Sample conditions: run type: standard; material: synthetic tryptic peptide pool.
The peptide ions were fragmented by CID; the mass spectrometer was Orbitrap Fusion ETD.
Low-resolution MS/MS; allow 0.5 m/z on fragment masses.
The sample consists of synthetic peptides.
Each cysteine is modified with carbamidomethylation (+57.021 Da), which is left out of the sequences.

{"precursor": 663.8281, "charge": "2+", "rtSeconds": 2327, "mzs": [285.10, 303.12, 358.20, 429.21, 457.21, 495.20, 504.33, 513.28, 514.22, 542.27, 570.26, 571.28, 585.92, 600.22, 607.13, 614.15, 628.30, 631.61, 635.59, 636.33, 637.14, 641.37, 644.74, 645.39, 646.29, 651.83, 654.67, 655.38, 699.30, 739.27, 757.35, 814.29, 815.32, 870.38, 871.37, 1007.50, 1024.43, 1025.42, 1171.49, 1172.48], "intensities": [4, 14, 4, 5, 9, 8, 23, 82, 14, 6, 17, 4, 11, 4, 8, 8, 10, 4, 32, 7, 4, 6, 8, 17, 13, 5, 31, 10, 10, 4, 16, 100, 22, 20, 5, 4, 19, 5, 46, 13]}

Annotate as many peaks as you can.
- y(2)-H2O, 285.10
- y(2), 303.12
- a(4), 429.21
- b(4), 457.21
- y(4)-H2O, 495.20
- y(8)++, 504.33
- y(4), 513.28
- y(4) isotope, 514.22
- a(5), 542.27
- b(5), 570.26
- b(5) isotope, 571.28
- y(9)++, 585.92
- y(10)++, 614.15
- y(5), 628.30
- parent-H2O++, 654.67
- b(6), 699.30
- y(6)-H2O, 739.27
- y(6), 757.35
- b(7), 814.29
- b(7) isotope, 815.32
- y(7), 870.38
- y(7) isotope, 871.37
- y(8), 1007.50
- b(9), 1024.43
- b(9) isotope, 1025.42
- b(10), 1171.49
- b(10) isotope, 1172.48

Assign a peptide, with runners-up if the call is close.
VGYHLEDPLFH 0.99

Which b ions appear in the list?
b4, b5, b6, b7, b9 and b10.

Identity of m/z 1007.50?
m/z 1007.50 represents y(8), namely the last 8 residues (HLEDPLFH), charge 1+.

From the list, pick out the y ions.
y2, y4, y5, y6, y7, y8, y9 and y10.